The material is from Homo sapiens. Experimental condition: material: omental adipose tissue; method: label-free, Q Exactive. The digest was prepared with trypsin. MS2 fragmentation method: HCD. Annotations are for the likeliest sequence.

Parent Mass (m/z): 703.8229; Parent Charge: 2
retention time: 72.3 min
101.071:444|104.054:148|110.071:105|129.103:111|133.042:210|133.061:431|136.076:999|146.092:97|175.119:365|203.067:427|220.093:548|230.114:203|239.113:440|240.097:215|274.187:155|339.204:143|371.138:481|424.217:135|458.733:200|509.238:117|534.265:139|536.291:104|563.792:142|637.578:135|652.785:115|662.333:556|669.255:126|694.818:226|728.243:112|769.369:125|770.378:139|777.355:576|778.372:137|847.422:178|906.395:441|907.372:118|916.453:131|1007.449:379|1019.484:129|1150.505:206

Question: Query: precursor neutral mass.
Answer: That works out to 1405.631 Da: (m/z − 1.00728) × 2.

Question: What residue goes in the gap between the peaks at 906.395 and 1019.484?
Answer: Taking the difference yields 113.089, in agreement with leucine or isoleucine (L/I), residue mass 113.084.

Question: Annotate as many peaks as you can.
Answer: y1 175.119 | y2 274.187 | y4 534.265 | y5 662.333 | y6 777.355 | y7 906.395 | y8 1019.484 | y9 1150.505 | b2-18 239.113 | b2-17 240.097 | b3-17 371.138 | a1 101.071 | precursor-18^2 694.818 | Imm-M 104.054

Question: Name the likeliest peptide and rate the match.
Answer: QQMLEN[Deamidated]QMEVR
Confidence: 95%